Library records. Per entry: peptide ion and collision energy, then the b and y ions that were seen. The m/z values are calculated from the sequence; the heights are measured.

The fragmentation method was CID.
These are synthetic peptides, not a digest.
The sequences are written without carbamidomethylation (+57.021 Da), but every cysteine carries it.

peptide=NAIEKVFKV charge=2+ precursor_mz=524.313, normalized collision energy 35
186.087 (0.311) [b2]
246.181 (0.185) [y2]
299.171 (0.687) [b3]
310.710 (0.004) [y5++]
375.231 (0.059) [y6++]
393.250 (0.187) [y3]
428.214 (0.138) [b4]
431.773 (0.599) [y7++]
465.774 (0.302) [b8++]
467.292 (0.334) [y8++]
492.318 (0.220) [y4]
556.309 (0.036) [b5]
620.413 (0.303) [y5]
655.377 (0.238) [b6]
749.456 (1.000) [y6]
802.446 (0.471) [b7]
862.540 (0.737) [y7]
930.541 (0.048) [b8]
933.577 (0.016) [y8]

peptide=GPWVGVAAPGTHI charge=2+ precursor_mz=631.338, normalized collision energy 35
269.161 (0.016) [y2]
298.164 (0.011) [y6++]
341.161 (0.237) [b3]
370.208 (0.016) [y3]
383.216 (0.011) [y8++]
427.230 (0.019) [y4]
440.229 (0.272) [b4]
461.261 (0.003) [y10++]
497.251 (0.151) [b5]
524.283 (0.859) [y5]
554.301 (0.061) [y11++]
565.791 (0.130) [b12++]
595.320 (0.708) [y6]
596.319 (0.658) [b6]
602.827 (0.253) [y12++]
666.357 (0.665) [y7]
667.356 (0.625) [b7]
738.393 (0.550) [b8]
765.425 (0.231) [y8]
822.447 (1.000) [y9]
835.446 (0.016) [b9]
892.468 (0.007) [b10]
921.515 (0.202) [y10]
993.515 (0.017) [b11]
1107.595 (0.030) [y11]
1130.574 (0.004) [b12]

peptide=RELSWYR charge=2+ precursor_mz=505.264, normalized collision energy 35
175.119 (0.443) [y1]
286.151 (0.123) [b2]
306.150 (0.002) [y4++]
336.677 (0.016) [b5++]
338.182 (0.079) [y2]
399.235 (0.107) [b3]
418.208 (0.011) [b6++]
427.214 (0.010) [y6++]
486.267 (0.237) [b4]
524.262 (0.072) [y3]
611.294 (0.213) [y4]
672.346 (0.838) [b5]
724.378 (0.623) [y5]
835.410 (1.000) [b6]
853.420 (0.704) [y6]

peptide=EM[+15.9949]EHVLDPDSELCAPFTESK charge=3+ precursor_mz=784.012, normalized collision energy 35
234.145 (0.032) [y2]
272.097 (0.005) [b4++]
277.085 (0.004) [b2]
306.155 (0.001) [y5++]
321.631 (0.002) [b5++]
354.682 (0.036) [y6++]
363.187 (0.035) [y3]
378.173 (0.003) [b6++]
390.200 (0.012) [y7++]
435.687 (0.009) [b7++]
464.235 (0.086) [y4]
470.216 (0.122) [y8++]
484.213 (0.005) [b8++]
526.758 (0.132) [y9++]
541.727 (0.018) [b9++]
543.187 (0.034) [b4]
585.243 (0.045) [b10++]
591.279 (0.025) [y10++]
611.304 (0.053) [y5]
634.795 (0.064) [y11++]
642.255 (0.048) [b5]
649.764 (0.350) [b11++]
692.308 (0.121) [y12++]
706.306 (0.953) [b12++]
708.356 (0.723) [y6]
740.835 (0.293) [y13++]
755.339 (0.113) [b6]
779.393 (0.029) [y7]
786.321 (0.001) [b13++]
798.348 (0.024) [y14++]
821.840 (0.802) [b14++]
854.890 (0.051) [y15++]
870.366 (0.203) [b7]
904.425 (0.010) [y16++]
939.424 (1.000) [y8]
943.900 (0.110) [b16++]
967.419 (0.013) [b8]
1037.475 (0.016) [y18++]
1052.508 (0.179) [y9]
1082.446 (0.051) [b9]
1102.462 (0.082) [b19++]
1110.993 (0.008) [y19++]
1169.478 (0.033) [b10]
1181.551 (0.023) [y10]
1268.583 (0.022) [y11]
1298.521 (0.087) [b11]
1383.610 (0.002) [y12]
1411.605 (0.042) [b12]
1642.672 (0.003) [b14]

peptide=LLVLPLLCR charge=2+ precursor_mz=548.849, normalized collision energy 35
175.119 (0.005) [y1]
227.175 (0.195) [b2]
281.163 (0.039) [y4++]
326.244 (0.346) [b3]
329.689 (0.072) [y5++]
335.150 (0.038) [y2]
386.231 (0.045) [y6++]
435.765 (0.040) [y7++]
439.328 (0.344) [b4]
448.234 (0.022) [y3]
492.307 (0.019) [y8++]
536.381 (0.013) [b5]
561.318 (0.016) [y4]
649.465 (0.021) [b6]
658.370 (1.000) [y5]
762.549 (0.027) [b7]
771.455 (0.289) [y6]
870.523 (0.324) [y7]
922.579 (0.006) [b8]
983.607 (0.003) [y8]

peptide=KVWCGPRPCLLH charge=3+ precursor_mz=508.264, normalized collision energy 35
156.077 (0.185) [y1]
228.171 (0.026) [b2]
269.161 (0.053) [y2]
316.155 (0.002) [b5++]
320.168 (0.007) [y5++]
382.245 (0.016) [y3]
398.218 (0.018) [y6++]
414.250 (0.016) [b3]
442.732 (0.035) [b7++]
446.745 (0.029) [y7++]
475.255 (0.079) [y8++]
491.258 (0.038) [b8++]
542.276 (0.016) [y4]
555.271 (0.091) [y9++]
571.273 (0.041) [b9++]
574.281 (0.050) [b4]
627.815 (0.122) [b10++]
631.302 (0.029) [b5]
639.328 (0.165) [y5]
648.310 (0.891) [y10++]
684.357 (0.762) [b11++]
697.845 (1.000) [y11++]
728.355 (0.002) [b6]
795.429 (0.014) [y6]
884.456 (0.002) [b7]
892.482 (0.001) [y7]
949.504 (0.020) [y8]
1109.534 (0.008) [y9]
1141.539 (0.059) [b9]

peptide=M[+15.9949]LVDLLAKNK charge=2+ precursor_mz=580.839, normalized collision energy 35
261.127 (0.599) [b2]
261.156 (0.599) [y2]
287.190 (0.001) [y5++]
343.732 (0.016) [y6++]
360.195 (0.450) [b3]
389.251 (0.150) [y3]
401.245 (0.019) [y7++]
450.765 (0.158) [b8++]
450.779 (0.158) [y8++]
460.288 (0.369) [y4]
475.222 (0.308) [b4]
507.321 (0.039) [y9++]
573.372 (0.307) [y5]
588.306 (0.052) [b5]
686.456 (0.554) [y6]
701.390 (0.115) [b6]
772.427 (0.144) [b7]
801.483 (1.000) [y7]
900.522 (0.854) [b8]
900.551 (0.854) [y8]
1013.635 (0.065) [y9]
1014.565 (0.120) [b9]

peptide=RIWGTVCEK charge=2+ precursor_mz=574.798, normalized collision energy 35
268.131 (0.001) [y4++]
270.192 (0.070) [b2]
276.155 (0.128) [y2]
307.674 (0.006) [b5++]
347.165 (0.002) [y6++]
357.208 (0.020) [b6++]
436.186 (0.496) [y3]
437.224 (0.086) [b7++]
440.205 (0.004) [y7++]
456.272 (0.159) [b3]
501.745 (0.014) [b8++]
513.293 (0.078) [b4]
535.254 (0.162) [y4]
614.341 (0.276) [b5]
636.302 (0.052) [y5]
693.324 (0.159) [y6]
713.409 (0.930) [b6]
873.440 (0.686) [b7]
879.403 (0.187) [y7]
992.487 (0.153) [y8]
1002.483 (1.000) [b8]